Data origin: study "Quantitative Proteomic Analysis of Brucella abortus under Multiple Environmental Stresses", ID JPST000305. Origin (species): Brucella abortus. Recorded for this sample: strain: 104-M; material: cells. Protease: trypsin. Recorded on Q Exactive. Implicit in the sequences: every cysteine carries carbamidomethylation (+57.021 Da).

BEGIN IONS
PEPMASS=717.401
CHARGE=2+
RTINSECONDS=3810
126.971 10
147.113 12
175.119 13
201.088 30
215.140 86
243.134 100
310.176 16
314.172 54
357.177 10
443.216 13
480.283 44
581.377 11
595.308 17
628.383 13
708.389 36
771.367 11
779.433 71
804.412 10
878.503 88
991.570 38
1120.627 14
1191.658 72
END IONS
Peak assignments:
| m/z | ion |
|---|---|
| 243.134 | b2 |
| 878.503 | y8 |
| 215.140 | a2 |
| 1191.658 | y11 |
| 779.433 | y7 |
| 314.172 | b3 |
| 480.283 | y4 |
| 991.570 | y9 |
| 708.389 | y6 |
| 201.088 | internal-EA |
| 595.308 | y5 |
| 310.176 | y2 |
| 1120.627 | y10 |
| 443.216 | b4 |
| 147.113 | y1 |
| 357.177 | internal-AIDG |
Proposed peptides:
1. LEAELVAIDGLYK | 0.99
Molecular formula: C66H108N14O21 | Theoretical neutral mass: 1432.7813 Da | Explained intensity: 91% | Bonds covered: 10 of 12 | From protein: Probable septum site-determining protein MinC (minC, Q577D3) | Neutral mass: 1432.787 Da | Order not shown by the fragments: L1-E2, G10-L11